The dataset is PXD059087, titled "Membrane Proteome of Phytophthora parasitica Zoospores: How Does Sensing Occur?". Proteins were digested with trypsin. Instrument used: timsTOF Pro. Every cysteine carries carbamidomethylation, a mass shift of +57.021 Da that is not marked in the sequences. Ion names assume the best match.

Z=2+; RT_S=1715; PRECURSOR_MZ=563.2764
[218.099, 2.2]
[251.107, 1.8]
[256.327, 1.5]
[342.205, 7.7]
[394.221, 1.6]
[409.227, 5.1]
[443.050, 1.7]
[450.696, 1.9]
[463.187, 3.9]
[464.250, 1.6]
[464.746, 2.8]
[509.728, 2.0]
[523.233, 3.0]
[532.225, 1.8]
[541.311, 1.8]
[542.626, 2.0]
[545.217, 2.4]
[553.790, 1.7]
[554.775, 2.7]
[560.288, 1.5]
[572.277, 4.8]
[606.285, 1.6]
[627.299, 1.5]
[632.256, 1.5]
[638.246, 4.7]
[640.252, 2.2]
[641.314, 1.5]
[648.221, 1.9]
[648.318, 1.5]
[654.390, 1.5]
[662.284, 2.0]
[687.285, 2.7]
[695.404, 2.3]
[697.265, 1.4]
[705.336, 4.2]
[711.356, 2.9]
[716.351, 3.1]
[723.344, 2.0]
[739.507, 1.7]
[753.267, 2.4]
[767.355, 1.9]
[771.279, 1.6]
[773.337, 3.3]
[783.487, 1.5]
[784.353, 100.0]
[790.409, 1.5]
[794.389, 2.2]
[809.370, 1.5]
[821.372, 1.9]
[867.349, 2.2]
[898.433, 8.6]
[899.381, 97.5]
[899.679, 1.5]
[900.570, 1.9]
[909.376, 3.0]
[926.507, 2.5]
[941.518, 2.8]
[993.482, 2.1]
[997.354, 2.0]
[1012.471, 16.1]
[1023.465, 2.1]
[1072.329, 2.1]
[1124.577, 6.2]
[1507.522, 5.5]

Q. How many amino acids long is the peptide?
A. 9 residues long.

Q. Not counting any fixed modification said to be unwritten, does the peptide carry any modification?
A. None.

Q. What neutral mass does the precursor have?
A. Multiplying (m/z − 1.00728) by 2 gives a neutral mass of 1124.538 Da.

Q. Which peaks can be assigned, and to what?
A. 572.28 [y4+] | 784.35 [y6+ +PD] | 899.38 [y7+ +D] | 1012.47 [y8+ +L] | 342.21 [b3+ +LLD] | 554.78 [precursor-NH3++] | 638.25 [PDYFD internal]

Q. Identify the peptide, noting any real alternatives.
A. LLDPDYFDK
Match confidence: 0.98

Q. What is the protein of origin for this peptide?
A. Carbonic anhydrase (L915_03927, W2HC14), residues 52 to 60; it is shared, with other genes numbering 1.

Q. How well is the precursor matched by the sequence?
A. From the calculated m/z, 563.2768, an error of -0.7 ppm follows.

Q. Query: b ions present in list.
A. b3.

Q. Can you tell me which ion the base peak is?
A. At m/z 784.353: y6+, corresponding to the last 6 residues (PDYFDK), charge 1+.